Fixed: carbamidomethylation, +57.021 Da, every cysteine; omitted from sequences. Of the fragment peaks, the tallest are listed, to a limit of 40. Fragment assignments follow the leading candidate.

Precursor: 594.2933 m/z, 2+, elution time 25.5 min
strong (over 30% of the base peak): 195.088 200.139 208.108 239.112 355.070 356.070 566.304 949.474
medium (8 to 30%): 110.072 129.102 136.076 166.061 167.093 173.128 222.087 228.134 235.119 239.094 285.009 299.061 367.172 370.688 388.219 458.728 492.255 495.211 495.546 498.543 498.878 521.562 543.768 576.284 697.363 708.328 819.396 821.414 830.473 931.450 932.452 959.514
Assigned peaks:
| m/z | ion |
|---|---|
| 492.255 | y_4 |
| 708.328 | y_6 +DT |
| 821.414 | y_7 +L |
| 949.474 | y_8 +Q |
| 543.768 | y_9^2 +H |
| 239.112 | b_2 +TH |
| 367.172 | b_3 +Q |
| 932.452 | y_8-NH3 |
| 110.072 | Imm-H |
| 136.076 | Imm-Y |
Sequence: THQLDTPYGR (99%)
PTMs: none
Elemental formula: C51H78N16O17
Matched intensity: 33%
Protein: Uncharacterized protein (A0A0F7SHQ6)
Location: 600-609
Organism: Phaffia rhodozyma
Measured neutral mass: 1186.572 Da
Order not fixed by the main ion series: D5-T6, P7-R10

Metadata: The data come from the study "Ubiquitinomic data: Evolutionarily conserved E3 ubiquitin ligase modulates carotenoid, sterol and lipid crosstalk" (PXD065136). This sample is of Phaffia rhodozyma origin. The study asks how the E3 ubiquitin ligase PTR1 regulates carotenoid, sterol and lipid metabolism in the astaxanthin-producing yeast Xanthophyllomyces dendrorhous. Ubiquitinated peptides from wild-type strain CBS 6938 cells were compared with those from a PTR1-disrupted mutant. The sample: strain: CBS 6938; genotype: wild type; material: cells; time: 12 h culture; extract: K-ε-GG ubiquitin remnant peptide enrichment. Protease: trypsin. Acquired on Q Exactive HF-X with HCD.